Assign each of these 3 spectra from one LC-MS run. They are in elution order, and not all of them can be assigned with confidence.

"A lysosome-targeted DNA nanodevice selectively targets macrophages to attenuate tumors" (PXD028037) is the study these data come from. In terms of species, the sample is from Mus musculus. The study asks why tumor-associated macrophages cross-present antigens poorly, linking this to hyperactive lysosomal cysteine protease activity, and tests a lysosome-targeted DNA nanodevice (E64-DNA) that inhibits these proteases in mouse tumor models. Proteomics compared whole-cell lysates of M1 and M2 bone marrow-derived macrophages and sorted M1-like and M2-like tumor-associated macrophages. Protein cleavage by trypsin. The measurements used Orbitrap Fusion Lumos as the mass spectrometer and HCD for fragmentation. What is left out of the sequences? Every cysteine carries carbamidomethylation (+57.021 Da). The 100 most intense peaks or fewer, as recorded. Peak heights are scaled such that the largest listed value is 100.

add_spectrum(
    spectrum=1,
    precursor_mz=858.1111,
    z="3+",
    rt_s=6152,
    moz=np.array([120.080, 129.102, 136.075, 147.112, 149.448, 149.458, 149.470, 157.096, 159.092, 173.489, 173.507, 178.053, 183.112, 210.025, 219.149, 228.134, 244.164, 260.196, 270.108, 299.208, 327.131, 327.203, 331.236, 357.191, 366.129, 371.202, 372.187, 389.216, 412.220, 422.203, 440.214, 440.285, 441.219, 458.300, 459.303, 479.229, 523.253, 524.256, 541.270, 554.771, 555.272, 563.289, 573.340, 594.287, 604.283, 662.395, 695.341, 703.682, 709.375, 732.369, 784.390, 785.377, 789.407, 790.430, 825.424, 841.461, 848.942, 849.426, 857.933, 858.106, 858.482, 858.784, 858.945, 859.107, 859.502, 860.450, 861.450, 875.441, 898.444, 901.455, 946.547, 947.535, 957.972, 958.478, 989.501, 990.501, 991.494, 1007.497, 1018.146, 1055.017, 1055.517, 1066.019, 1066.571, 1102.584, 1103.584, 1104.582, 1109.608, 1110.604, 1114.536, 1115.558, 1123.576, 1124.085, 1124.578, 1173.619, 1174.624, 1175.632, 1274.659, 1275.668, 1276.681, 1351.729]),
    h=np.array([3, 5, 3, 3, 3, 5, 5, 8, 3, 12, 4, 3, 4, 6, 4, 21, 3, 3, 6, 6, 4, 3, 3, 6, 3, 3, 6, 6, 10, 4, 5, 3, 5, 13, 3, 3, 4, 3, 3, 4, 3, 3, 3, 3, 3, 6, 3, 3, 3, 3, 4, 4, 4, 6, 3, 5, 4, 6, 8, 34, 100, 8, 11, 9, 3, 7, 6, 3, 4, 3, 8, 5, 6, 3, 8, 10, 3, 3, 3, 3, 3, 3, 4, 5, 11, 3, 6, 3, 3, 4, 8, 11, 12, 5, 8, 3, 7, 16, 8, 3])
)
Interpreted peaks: 147.11 [y1 +K] | 260.20 [y2 +I] | 458.30 [y4 +PT] | 662.40 [y6 +GF] | 790.43 [y7 +Q] | 946.55 [y9 +GV] | 1109.61 [y10 +Y] | 1123.58 [y21^2+] | 157.10 [b2 +VG] | 228.13 [b3 +A] | 327.20 [b4 +V] | 554.77 [b11^2+] | 732.37 [b15^2+] | 440.29 [y4-H2O] | 1114.54 [y21-H2O^2+] | 875.44 [b9-H2O] | 129.10 [a2] | 299.21 [a4] | 858.11 [prec^3+] | 120.08 [imm F] | 136.08 [imm Y] | 459.30 [y4 M+1] | 555.27 [b11^2+ M+1] | 1110.60 [y10 M+1] | 1124.09 [y21^2+ M+1] | 1124.58 [y21^2+ M+2]
Candidates, best first:
1) VGAVN[Deamidated]ADKHQSLGGQYGVQGFPTIK	moderate
2) VGAVNADKHQ[Deamidated]SLGGQYGVQGFPTIK	very weak
Localization is not certain.
Protein: Protein disulfide-isomerase A6 (Pdia6, Q922R8)

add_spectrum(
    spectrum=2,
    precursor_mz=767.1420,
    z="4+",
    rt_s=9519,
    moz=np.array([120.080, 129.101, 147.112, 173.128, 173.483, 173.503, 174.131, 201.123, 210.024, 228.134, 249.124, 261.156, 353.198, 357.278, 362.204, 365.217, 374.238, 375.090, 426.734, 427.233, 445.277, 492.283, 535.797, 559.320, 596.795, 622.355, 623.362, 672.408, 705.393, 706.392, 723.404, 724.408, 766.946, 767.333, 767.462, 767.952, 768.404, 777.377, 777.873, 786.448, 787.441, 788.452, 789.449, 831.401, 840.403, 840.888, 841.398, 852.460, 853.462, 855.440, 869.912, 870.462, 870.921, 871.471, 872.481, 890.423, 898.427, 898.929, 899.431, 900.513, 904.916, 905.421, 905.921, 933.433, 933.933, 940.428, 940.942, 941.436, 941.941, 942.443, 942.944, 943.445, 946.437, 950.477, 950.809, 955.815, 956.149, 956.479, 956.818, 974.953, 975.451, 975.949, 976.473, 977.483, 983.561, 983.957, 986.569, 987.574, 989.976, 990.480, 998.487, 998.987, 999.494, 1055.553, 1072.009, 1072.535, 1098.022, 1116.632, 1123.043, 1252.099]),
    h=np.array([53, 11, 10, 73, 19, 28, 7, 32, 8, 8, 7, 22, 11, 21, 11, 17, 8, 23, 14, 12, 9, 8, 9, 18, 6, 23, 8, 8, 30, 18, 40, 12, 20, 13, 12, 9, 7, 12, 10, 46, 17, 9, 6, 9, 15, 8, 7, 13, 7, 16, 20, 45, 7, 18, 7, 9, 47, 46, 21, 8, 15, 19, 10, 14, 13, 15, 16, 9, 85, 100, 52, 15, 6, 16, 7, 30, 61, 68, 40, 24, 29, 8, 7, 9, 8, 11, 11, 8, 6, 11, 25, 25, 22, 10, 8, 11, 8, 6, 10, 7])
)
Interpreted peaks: 147.11 [y1 +K] | 261.16 [y2 +N] | 374.24 [y3 +I] | 445.28 [y4 +A] | 559.32 [y5 +N] | 672.41 [y6 +L] | 786.45 [y7 +N] | 986.57 [y9 +SI] | 777.38 [y14^2+] | 869.91 [y16^2+ +GQ] | 898.43 [y17^2+ +G] | 941.94 [y18^2+ +S] | 998.49 [y19^2+ +L] | 1072.01 [y20^2+ +F] | 201.12 [b2 +TV] | 723.40 [b8] | 129.10 [y1-H2O] | 933.43 [y18-NH3^2+] | 989.98 [y19-NH3^2+] | 705.39 [b8-H2O] | 173.13 [a2] | 228.13 [int IN] | 249.12 [int TF] | 362.20 [int TFL] | 365.22 [int VPPA] | 120.08 [imm F] | 174.13 [a2 M+1] | 706.39 [b8-H2O M+1] | 724.41 [b8 M+1] | 777.87 [y14^2+ M+1] | 898.93 [y17^2+ M+1] | 899.43 [y17^2+ M+2] | 933.93 [y18-NH3^2+ M+1] | 942.44 [y18^2+ M+1] | 942.94 [y18^2+ M+2] | 943.45 [y18^2+ M+3] | 987.57 [y9 M+1] | 990.48 [y19-NH3^2+ M+1] | 998.99 [y19^2+ M+1] | 999.49 [y19^2+ M+2]
Candidates, best first:
1) TVPPAVTGVTFLSGGQSEEEASINLNAINK plus a sodium ion in place of a proton (+21.982 Da), site not determined	strong
Protein: Fructose-bisphosphate aldolase A (Aldoa, P05064)

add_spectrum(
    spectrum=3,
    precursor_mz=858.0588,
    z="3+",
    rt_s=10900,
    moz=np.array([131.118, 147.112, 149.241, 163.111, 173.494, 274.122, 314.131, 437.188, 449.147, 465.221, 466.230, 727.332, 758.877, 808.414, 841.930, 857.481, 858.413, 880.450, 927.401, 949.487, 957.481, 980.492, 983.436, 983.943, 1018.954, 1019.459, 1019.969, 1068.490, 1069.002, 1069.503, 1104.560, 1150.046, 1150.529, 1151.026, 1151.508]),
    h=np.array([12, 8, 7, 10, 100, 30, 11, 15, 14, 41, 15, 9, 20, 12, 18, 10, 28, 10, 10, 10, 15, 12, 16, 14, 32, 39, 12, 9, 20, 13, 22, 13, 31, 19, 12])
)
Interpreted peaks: 147.11 [y1 +K] | 808.41 [y8] | 980.49 [y10 +TA] | 983.44 [y18^2+] | 1018.95 [y19^2+ +A] | 1068.49 [y20^2+ +V] | 274.12 [b2 +LC] | 437.19 [b3 +Y] | 983.94 [y18^2+ M+1] | 1019.46 [y19^2+ M+1] | 1019.97 [y19^2+ M+2]
Candidates, best first:
1) LCYVALDFEQEMATAASSSSLEK plus a sodium ion in place of a proton (+21.982 Da), site not determined	weak